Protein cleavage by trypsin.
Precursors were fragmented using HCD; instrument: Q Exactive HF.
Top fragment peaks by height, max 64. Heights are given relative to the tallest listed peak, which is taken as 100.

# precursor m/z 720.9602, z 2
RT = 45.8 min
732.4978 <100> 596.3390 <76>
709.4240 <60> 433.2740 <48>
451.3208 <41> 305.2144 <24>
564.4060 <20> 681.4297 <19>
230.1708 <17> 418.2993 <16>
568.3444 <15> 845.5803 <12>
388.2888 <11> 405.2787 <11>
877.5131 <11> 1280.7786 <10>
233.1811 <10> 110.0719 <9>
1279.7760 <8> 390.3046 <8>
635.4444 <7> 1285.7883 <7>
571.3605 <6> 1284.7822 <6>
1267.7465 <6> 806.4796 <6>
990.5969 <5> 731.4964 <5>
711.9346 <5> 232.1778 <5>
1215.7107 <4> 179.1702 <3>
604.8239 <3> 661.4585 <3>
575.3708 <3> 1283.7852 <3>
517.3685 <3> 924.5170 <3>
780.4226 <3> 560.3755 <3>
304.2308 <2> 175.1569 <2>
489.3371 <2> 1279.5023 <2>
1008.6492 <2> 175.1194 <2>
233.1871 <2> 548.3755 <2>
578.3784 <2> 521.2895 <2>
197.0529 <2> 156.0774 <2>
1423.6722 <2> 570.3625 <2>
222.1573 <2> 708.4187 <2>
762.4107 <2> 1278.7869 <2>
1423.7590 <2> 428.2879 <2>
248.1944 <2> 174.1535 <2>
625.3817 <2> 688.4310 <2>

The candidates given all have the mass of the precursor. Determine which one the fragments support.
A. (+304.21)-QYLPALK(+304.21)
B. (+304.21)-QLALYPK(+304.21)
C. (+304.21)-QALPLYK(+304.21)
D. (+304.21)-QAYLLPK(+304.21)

It's A: (+304.21)-QYLPALK(+304.21).

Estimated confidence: 0.99
Peak annotations: cleaved tag at 305.2144; a1 at 405.2787; b1 at 433.2740; y1 at 451.3208; y2 at 564.4060; a2 at 568.3444; b2 at 596.3390; y3 at 635.4444; a3 at 681.4297; b3 at 709.4240; y4 at 732.4978; b4 at 806.4796; y5 at 845.5803; b5 at 877.5131; b6 at 990.5969; y6 at 1008.6492